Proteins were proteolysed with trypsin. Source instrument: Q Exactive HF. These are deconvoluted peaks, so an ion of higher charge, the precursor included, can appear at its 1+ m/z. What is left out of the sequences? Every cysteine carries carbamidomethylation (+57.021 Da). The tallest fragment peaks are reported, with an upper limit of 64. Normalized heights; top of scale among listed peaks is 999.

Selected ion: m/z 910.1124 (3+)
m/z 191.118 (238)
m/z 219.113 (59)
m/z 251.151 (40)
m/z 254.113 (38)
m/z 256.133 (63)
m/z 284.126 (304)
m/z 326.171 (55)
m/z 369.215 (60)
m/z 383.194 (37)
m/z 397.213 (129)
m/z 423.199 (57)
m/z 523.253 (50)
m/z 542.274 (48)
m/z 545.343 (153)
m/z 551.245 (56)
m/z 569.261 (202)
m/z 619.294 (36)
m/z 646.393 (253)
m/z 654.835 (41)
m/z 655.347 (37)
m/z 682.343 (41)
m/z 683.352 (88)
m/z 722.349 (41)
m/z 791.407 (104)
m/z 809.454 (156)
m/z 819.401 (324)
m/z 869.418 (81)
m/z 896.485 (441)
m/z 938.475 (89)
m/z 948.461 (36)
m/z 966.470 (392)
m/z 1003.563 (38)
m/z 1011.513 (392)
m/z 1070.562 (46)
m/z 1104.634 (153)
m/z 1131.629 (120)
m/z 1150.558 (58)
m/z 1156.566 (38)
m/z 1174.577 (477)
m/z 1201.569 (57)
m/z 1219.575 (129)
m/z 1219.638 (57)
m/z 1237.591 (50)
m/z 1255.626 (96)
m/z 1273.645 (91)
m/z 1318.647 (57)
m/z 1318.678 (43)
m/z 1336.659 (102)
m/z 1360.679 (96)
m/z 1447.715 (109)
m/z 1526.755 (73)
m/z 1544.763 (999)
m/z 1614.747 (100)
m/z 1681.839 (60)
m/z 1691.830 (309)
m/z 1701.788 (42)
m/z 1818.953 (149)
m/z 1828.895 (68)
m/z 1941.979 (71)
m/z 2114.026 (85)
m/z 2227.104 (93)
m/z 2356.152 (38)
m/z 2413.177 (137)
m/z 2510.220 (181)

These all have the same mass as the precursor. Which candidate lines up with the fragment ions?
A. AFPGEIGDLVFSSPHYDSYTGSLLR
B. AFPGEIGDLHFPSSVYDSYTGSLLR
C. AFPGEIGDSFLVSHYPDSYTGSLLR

Answer: B
Matched b and y fragment ions: 15 for A, 20 for B and 13 for C.

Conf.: very strong, 99%
Ion assignments:
- y5, 545.343
- y6, 646.393
- y7, 809.454
- y8, 896.485
- y9, 1011.513
- y10, 1174.577
- y11, 1273.645
- y12, 1360.679
- y13, 1447.715
- y14, 1544.763
- y15, 1691.830
- y16, 1828.895
- y17, 1941.979
- y19, 2114.026
- y20, 2227.104
- y21, 2356.152
- y22, 2413.177
- y23, 2510.220
- y23²⁺, 1255.626
- b2, 219.113
- y10-H2O, 1156.566
- y14-H2O, 1526.755
- a2, 191.118
- LH internal, 251.151
- PGE internal, 284.126
- PGEI internal, 397.213
- GDLH internal, 423.199
- PGEIGD internal, 569.261